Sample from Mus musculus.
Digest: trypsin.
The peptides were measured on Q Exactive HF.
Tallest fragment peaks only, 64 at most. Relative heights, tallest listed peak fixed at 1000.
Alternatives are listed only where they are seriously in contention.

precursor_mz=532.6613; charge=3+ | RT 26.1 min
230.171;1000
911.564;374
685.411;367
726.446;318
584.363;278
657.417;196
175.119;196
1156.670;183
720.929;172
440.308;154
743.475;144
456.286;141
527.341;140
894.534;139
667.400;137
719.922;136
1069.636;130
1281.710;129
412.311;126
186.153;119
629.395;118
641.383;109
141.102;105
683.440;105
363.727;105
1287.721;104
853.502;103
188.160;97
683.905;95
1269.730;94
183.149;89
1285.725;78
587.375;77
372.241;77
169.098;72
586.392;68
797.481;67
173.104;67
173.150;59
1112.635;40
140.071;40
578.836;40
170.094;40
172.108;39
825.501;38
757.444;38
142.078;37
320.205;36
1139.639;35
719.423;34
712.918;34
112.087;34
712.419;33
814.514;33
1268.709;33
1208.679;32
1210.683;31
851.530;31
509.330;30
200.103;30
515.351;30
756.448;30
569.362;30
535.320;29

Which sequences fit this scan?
{"[TMT6plex]-PLSGTPAPNK[TMT6plex]R": "99%"}

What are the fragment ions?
[(175.119, "y1+ +R"), (743.475, "y4+ +PNK[TMT6plex]"), (372.241, "y4++"), (814.514, "y5+ +A"), (911.564, "y6+ +P"), (456.286, "y6++"), (1069.636, "y8+ +GT"), (535.320, "y8++"), (1156.670, "y9+ +S"), (578.836, "y9++"), (440.308, "b2+ +[TMT6plex]-PL"), (527.341, "b3+ +S"), (584.363, "b4+ +G"), (685.411, "b5+ +T"), (853.502, "b7+ +PA"), (515.351, "y2-NH3+"), (629.395, "y3-NH3+"), (726.446, "y4-NH3+"), (363.727, "y4-NH3++"), (797.481, "y5-NH3+"), (894.534, "y6-NH3+"), (1139.639, "y9-NH3+"), (509.330, "b3-H2O+"), (667.400, "b5-H2O+"), (412.311, "a2+"), (657.417, "a5+"), (825.501, "a7+"), (141.102, "internal PA-CO"), (169.098, "internal PA"), (569.362, "internal PNK[TMT6plex]"), (112.087, "R-NH3 immonium"), (230.171, "whole tag")]

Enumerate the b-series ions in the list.
b2, b3, b4, b5 and b7.

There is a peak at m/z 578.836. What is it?
The signal at m/z 578.836 is annotated y9++: the last 9 residues (SGTPAPNKR), charge 2+.

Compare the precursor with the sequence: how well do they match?
Calc. m/z 532.6593, error +3.8 ppm.